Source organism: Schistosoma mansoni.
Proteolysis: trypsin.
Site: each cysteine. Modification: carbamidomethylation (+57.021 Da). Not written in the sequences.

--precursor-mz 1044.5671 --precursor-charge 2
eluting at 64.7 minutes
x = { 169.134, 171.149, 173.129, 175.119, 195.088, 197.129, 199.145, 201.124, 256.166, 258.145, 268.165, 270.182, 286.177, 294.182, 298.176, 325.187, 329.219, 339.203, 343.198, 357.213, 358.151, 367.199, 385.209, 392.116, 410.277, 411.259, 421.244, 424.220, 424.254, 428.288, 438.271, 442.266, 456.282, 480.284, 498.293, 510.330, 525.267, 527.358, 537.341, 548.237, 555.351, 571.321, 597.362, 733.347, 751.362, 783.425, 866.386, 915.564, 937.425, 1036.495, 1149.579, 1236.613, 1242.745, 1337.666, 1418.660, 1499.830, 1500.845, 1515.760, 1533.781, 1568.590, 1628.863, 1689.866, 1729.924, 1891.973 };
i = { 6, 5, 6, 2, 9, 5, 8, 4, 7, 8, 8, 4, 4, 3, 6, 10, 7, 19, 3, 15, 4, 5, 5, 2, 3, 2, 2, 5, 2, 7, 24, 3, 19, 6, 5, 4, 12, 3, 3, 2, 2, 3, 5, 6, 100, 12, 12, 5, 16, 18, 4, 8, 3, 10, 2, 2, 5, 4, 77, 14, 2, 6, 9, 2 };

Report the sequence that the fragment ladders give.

The precursor ion at m/z 1044.5671 carries charge 2+, so its neutral mass is 2087.120 Da.

y ions in order from the C-terminus, measured from water plus a proton (19.018):
y? 367.199: +348.181 = residues not identified by this step
y? 424.220: +57.021 = G
y? 525.267: +101.047 = T
y? 751.362: +226.095 = possibly E + P (order not shown)
y? 866.386: +115.024 = D
y? 937.425: +71.039 = A
y? 1036.495: +99.070 = V
y? 1149.579: +113.084 = L/I
y? 1236.613: +87.034 = S
y? 1337.666: +101.053 = T
y? 1533.781: +196.115 = possibly P + V (order not shown)
y? 1689.866: +156.085 = possibly R, or G + V (order not shown)
From the last y ion to the whole peptide (MH+): 398.26 = residues not identified by this step

Beginning at a proton (1.007), read the b ions from the N-terminus:
b2 199.145: +198.138 = perhaps V + V
b3 286.177: +87.032 = S
b5 456.282: +170.105 = possibly A + V, or G + L/I (order not shown)
b6 555.351: +99.069 = V

From b 286.177, y 1689.866 and the neutral mass: 113.09 = L/I
From b 456.282, y 1689.866 and the neutral mass: 57.01 = G

These singly charged ions give only part of the sequence: [198.138]SLGV[196.115]TSLVAD[226.095]TG[348.181]. Read L as L or I.

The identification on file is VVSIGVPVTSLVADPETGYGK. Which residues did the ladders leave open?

198.138 Da is VV, whose residues add up to 198.137.
196.115 Da is PV, whose residues add up to 196.121.
226.095 Da is PE, whose residues add up to 226.095.
348.181 Da is YGK, whose residues add up to 348.180.
The whole peptide comes to 2087.115 Da, against 2087.120 measured.

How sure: very strong, 99%
Peak labels: y3 at 367.199, y4 at 424.220, y5 at 525.267, y7 at 751.362, y8 at 866.386, y9 at 937.425, y10 at 1036.495, y11 at 1149.579, y12 at 1236.613, y13 at 1337.666, y15 at 1533.781, y17 at 1689.866, b2 at 199.145, b3 at 286.177, b5 at 456.282, b6 at 555.351, y7-H2O at 733.347, y15-H2O at 1515.760, b3-H2O at 268.165, b5-H2O at 438.271, b6-H2O at 537.341, a2 at 171.149, a5 at 428.288, a6 at 527.358, internal VP-CO at 169.134, internal SI-CO at 173.129, internal VP at 197.129, internal SI at 201.124, internal SIG at 258.145, internal IGV at 270.182, internal PVT at 298.176, internal VSIG at 357.213, internal PVTS at 385.209, internal PVTSL at 498.293, internal PETGY at 548.237, internal PVTSLV at 597.362